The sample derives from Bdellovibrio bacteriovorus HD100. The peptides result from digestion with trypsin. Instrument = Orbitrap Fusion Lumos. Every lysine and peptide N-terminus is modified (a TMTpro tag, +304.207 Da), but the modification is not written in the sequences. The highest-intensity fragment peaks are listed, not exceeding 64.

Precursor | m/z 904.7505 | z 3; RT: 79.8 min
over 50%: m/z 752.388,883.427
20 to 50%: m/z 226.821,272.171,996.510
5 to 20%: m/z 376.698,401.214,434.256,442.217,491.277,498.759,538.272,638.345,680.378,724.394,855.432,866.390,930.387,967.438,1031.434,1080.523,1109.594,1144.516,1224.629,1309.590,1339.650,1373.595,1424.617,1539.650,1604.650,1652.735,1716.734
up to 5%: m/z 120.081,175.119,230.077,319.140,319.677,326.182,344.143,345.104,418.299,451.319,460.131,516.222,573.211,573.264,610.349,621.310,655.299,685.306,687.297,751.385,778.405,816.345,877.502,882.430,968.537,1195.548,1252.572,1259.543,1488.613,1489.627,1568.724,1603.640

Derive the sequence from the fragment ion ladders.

Neutral mass 2711.230 Da (precursor m/z 904.7505, 3+).

y ladder as read from the C-terminus, with water plus a proton (19.018) as the base:
y1 175.119: +156.101 = R
y2 272.171: +97.052 = P
y3 401.214: +129.043 = E
y4 538.272: +137.058 = H
y5 685.306: +147.034 = M(+15.99)
y6 816.345: +131.039 = M
y7 930.387: +114.042 = N
y8 1031.434: +101.047 = T
y9 1144.516: +113.082 = L/I
y10 1259.543: +115.027 = D
y ion 1373.595: +114.052 = maybe N, or G + G
y ion 1488.613: +115.018 = D
y ion 1603.640: +115.027 = D
y ion 1716.734: +113.094 = L/I
From the final y ion to the full peptide (MH+): 995.50 = a gap, left open

For the b series, read from the N-terminus and start from a proton (1.007):
b1 434.256: +433.249 = E with the terminal +304.21
b2 491.277: +57.021 = G
b3 638.345: +147.068 = F
b4 752.388: +114.043 = N
b5 883.427: +131.039 = M
b6 996.510: +113.083 = L/I
b7 1109.594: +113.084 = L/I
b8 1224.629: +115.035 = D
b9 1339.650: +115.021 = D
b ion 1568.724: +229.074 = possibly D + N (order not shown)

What the steps support is EGFNMLLDD[gap 114.052]DLTNMM(+15.99)HEPR; they leave the rest open. Leu and Ile weigh the same, so both are written L.

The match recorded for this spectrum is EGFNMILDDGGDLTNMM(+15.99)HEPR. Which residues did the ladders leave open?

GG weighs 114.043, for the gap of 114.052.
Its calculated mass is 2711.231 Da, and the precursor gives 2711.230.

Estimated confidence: 95%
Interpreted peaks:
ion	m/z
immonium F	120.081
y1	175.119
internal DGG	230.077
y2	272.171
internal GFN	319.140
internal LDD	344.143
internal DDGG	345.104
y3	401.214
b1	434.256
b2	491.277
y8^2	516.222
y4	538.272
a3	610.349
y5-CH4SO	621.310
b3	638.345
y12-CH4SO^2	655.299
y5	685.306
y12^2	687.297
a4	724.394
b4	752.388
y6	816.345
a5	855.432
y7-CH4SO	866.390
b5	883.427
y7	930.387
y8-CH4SO	967.438
b6	996.510
y8	1031.434
y9-CH4SO	1080.523
b7	1109.594
y9	1144.516
y10-CH4SO	1195.548
b8	1224.629
y11-CH4SO	1252.572
y10	1259.543
y12-CH4SO	1309.590
b9	1339.650
y12	1373.595
y13-CH4SO	1424.617
y13	1488.613
y13 iso1	1489.627
y14-CH4SO	1539.650
b12	1568.724
y14	1603.640
y14 iso1	1604.650
y15-CH4SO	1652.735
y15	1716.734